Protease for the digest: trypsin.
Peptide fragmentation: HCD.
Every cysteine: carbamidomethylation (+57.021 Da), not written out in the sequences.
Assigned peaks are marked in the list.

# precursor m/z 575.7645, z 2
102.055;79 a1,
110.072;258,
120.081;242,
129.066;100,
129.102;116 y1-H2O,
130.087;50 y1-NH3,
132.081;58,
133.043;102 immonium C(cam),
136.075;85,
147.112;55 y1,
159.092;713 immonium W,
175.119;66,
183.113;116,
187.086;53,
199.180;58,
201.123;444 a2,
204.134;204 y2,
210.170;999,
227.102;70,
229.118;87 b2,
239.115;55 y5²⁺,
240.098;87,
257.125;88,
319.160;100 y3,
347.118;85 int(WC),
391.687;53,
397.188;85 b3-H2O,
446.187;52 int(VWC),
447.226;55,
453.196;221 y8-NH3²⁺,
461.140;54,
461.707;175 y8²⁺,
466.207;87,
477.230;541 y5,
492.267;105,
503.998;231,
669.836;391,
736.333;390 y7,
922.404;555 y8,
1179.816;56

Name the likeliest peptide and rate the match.
EVWCVGTN(deam)GK, probability 99%

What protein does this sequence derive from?
E3 ubiquitin-protein ligase TRIM41 (TRIM41, Q8WV44), residues 548 to 557.

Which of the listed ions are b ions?
b2.

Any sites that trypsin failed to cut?
There are none.

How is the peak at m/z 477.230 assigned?
m/z 477.230 is labelled y5, which refers to the last 5 residues (GTNGK), charge 1+.